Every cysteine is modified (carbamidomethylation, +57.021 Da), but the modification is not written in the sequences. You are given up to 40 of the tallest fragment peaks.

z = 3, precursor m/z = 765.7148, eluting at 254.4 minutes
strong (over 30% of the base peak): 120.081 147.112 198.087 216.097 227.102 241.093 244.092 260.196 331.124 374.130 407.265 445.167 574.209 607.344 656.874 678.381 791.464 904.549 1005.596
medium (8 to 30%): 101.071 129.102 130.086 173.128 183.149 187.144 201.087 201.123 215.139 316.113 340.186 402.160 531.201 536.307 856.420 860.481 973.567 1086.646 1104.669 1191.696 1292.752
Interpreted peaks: 101.071 [imm Q], 120.081 [imm F], 129.102 [y1-H2O], 130.086 [y1-NH3], 147.112 [y1], 173.128 [internal VT-CO], 187.144 [internal TL-CO], 201.087 [internal AE], 201.123 [internal VT], 215.139 [internal TL], 216.097 [internal QD-CO], 241.093 [b2-H2O], 244.092 [internal QD], 260.196 [y2], 316.113 [internal DAE], 331.124 [internal GDGT], 374.130 [b3], 407.265 [y3], 445.167 [b4], 536.307 [y4], 574.209 [b5], 607.344 [y5], 678.381 [y6], 791.464 [y7], 904.549 [y8], 1005.596 [y9], 1086.646 [y10-H2O], 1104.669 [y10], 1191.696 [y11], 1292.752 [y12]
Top candidate: [+43.0058]-SQDAEVGDGTTSVTLLAAEFLK 0.99
Formula: C98H159N25O38 | Mass error: -2.3 ppm | Explained intensity: 84% | Species: Homo sapiens

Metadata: The analysed material came from Homo sapiens. Recorded for this sample: material: cell line; strain: TYKNUCP. Digestion protease: trypsin. Fragmented using HCD.